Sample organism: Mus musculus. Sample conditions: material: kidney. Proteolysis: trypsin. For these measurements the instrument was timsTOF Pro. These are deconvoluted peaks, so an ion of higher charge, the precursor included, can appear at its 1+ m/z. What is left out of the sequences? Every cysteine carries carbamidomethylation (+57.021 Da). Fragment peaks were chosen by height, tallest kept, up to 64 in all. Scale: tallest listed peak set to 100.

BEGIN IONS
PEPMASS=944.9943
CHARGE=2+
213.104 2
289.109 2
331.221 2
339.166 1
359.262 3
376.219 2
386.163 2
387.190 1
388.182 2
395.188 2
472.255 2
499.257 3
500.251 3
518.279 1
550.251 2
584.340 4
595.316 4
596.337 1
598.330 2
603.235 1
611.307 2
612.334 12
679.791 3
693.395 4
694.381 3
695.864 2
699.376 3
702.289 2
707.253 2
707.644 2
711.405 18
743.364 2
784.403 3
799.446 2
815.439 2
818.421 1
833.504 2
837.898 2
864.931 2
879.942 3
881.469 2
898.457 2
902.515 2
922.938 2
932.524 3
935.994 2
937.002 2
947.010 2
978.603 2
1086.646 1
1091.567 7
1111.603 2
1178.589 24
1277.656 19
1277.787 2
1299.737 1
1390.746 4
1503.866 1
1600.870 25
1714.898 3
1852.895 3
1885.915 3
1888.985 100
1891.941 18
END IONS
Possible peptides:
1. SSNPIIVSCGWDK[hydroxyisobutyryl]LVK (55%)
2. SSNPIIVSCGWDKLVK[hydroxyisobutyryl] (30%)
The fragments leave the site open.
Protein's organism: Mus musculus; Neutral mass: 1887.974 Da
Peak identities (top candidate):
p	1888.985
y13	1600.870
y9	1178.589
y10	1277.656
b7	711.405
b6	612.334
y8	1091.567
b6-NH3	595.316
y11	1390.746
b7-H2O	693.395
a6	584.340
y14	1714.898
b7-NH3	694.381
b5	499.257
y3	359.262
p-H2O²⁺	935.994
b4	386.163
y11²⁺	695.864
b3	289.109